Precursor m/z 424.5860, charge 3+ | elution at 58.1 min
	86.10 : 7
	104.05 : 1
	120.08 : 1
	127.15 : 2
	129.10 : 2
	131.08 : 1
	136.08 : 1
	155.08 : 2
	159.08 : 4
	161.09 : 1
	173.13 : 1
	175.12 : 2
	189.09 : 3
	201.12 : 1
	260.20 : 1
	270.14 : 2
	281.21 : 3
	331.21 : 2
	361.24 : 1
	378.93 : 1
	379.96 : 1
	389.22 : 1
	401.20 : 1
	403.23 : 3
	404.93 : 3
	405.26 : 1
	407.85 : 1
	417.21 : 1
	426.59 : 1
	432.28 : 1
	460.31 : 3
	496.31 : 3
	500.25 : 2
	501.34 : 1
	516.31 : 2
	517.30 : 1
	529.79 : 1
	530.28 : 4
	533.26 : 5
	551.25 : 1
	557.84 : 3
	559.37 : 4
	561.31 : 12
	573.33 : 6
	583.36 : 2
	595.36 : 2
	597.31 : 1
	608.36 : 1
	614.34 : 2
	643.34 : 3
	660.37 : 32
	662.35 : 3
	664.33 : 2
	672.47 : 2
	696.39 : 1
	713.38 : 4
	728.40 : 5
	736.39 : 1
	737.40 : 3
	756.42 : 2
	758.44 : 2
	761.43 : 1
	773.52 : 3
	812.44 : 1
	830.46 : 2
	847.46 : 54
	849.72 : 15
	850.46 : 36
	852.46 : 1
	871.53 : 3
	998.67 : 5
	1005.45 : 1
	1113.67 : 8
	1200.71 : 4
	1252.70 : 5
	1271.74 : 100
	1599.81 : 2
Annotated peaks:
y2 +LK	260.20
y3 +T	361.24
y4 +V	460.31
y5 +V	559.37
y6 +L	672.47
y7 +T	773.52
y9 +PK	998.67
y10 +D	1113.67
y11 +S	1200.71
b2 +AS	159.08
b7	713.38
b8 +V	812.44
y1-H2O	129.10
a2	131.08
imm(L/I)	86.10
First choice: ASDPKTLVVTLK [fairly high]
Mods: none
Molecular formula: C57H102N14O18
Monoisotopic mass: 1270.7497 Da
Precursor mass error: -10.6 ppm
Matched intensity: 12%
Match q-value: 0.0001
Residues whose order the peaks leave open: P4-K5, L11-K12

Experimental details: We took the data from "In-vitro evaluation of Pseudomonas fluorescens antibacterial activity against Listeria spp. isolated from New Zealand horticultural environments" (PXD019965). The sample under study is from Pseudomonas fluorescens. Sample details: material: cells; medium: BHI broth; time: 24 h growth; extract: whole-cell lysate, tryptic digest. Peptides were generated by digestion with trypsin. Instrument | TripleTOF 6600.